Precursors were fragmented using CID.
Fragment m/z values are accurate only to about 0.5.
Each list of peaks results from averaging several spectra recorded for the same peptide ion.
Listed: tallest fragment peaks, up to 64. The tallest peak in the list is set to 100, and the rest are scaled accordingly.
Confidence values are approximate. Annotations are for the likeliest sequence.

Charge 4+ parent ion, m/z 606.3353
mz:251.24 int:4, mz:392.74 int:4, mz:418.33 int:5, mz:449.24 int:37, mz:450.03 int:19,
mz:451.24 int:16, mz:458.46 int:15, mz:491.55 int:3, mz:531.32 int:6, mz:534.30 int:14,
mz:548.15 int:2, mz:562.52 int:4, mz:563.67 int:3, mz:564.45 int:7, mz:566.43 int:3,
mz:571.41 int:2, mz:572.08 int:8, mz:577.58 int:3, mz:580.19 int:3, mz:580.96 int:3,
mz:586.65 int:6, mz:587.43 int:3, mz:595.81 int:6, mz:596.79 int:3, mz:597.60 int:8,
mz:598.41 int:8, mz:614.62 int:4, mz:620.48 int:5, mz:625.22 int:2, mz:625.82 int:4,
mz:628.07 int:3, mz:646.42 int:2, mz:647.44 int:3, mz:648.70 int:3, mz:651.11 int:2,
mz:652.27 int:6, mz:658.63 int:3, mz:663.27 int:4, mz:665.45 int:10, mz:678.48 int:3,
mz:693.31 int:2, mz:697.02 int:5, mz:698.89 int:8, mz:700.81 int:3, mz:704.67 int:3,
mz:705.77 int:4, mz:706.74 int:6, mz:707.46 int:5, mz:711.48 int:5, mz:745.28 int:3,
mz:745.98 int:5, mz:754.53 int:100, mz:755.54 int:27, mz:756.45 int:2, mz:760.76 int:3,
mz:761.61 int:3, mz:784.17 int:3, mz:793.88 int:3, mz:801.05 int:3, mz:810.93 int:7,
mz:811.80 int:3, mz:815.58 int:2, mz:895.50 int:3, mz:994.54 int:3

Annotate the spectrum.
564.45 [y2 +IK[iTRAQ8plex]] | 665.45 [y3 +T] | 458.46 [y5²⁺ +LH] | 566.43 [y7²⁺ +TD] | 418.33 [b1 +[iTRAQ8plex]-I] | 531.32 [b2 +L] | 678.48 [b3 +F] | 895.50 [b5 +C[Carbamidomethyl]G] | 994.54 [b6 +V] | 754.53 [b10²⁺]

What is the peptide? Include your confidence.
[iTRAQ8plex]-ILFC[Carbamidomethyl]GVC[Carbamidomethyl]HTDLHTIK[iTRAQ8plex]
ID confidence: firm
Could also be: none

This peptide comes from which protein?
Probable cinnamyl alcohol dehydrogenase 9 (CAD9, P42734), residues 44 to 58.

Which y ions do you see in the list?
y2, y3, y5 and y7.